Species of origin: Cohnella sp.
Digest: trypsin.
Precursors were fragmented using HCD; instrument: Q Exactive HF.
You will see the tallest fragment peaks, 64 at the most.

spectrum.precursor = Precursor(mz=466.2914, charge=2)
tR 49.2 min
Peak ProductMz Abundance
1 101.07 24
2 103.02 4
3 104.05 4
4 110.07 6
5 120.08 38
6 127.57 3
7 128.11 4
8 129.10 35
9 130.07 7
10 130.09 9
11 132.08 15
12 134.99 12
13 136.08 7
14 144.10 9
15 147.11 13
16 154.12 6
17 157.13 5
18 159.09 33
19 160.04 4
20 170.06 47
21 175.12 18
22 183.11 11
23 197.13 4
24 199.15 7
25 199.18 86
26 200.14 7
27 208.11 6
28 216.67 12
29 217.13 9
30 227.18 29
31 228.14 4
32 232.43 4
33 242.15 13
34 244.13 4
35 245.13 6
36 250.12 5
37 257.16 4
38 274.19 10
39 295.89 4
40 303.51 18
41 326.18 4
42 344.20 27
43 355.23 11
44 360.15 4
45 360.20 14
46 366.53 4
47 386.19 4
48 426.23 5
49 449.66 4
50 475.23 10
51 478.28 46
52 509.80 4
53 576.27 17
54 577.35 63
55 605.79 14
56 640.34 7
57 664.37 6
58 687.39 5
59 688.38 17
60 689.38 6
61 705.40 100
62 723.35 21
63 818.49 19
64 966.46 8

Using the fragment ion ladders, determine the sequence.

Given a precursor m/z of 466.2914 and a charge of 2+, the neutral mass equals 930.568 Da.

Stepping through the y ions from the C-terminus, beginning from water plus a proton (19.018):
y1 175.12: +156.10 = R
y2 274.19: +99.07 = V
y4 478.28: +204.09 = perhaps F + G (order unknown)
y5 577.35: +99.07 = V
y6 705.40: +128.05 = Q
y7 818.49: +113.09 = L/I
Remaining mass between the last y ion and MH+: 113.09 = L/I

Series: b; read from: N-terminus; start: a proton (1.007):
b2 227.18: +226.17 = a mass that would fit L/I + L/I
b3 355.23: +128.05 = Q

These singly charged ions give only part of the sequence: LLQV{204.09}VR. Any L could be I.

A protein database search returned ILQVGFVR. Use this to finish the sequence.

204.09 Da is GF, whose residues add up to 204.090.
Whole peptide: calculated 930.565 Da, measured 930.568.

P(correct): 0.99
Peak annotations: y6+ (705.40), a2+ (199.18), y5+ (577.35), y4+ (478.28), imm F (120.08), b2+ (227.18), imm Q (101.07), y7+ (818.49), y1+ (175.12), y6-NH3+ (688.38), internal LQ (242.15), b3+ (355.23), y2+ (274.19), internal QV-CO (200.14), y2-NH3+ (257.16), internal QV (228.14)
Apparently also in the isolation window: WPFDKFTDANR [z=3] - y3+ (360.20), y4+ (475.23), y5+ (576.27), y6+ (723.35), y8+ (966.46)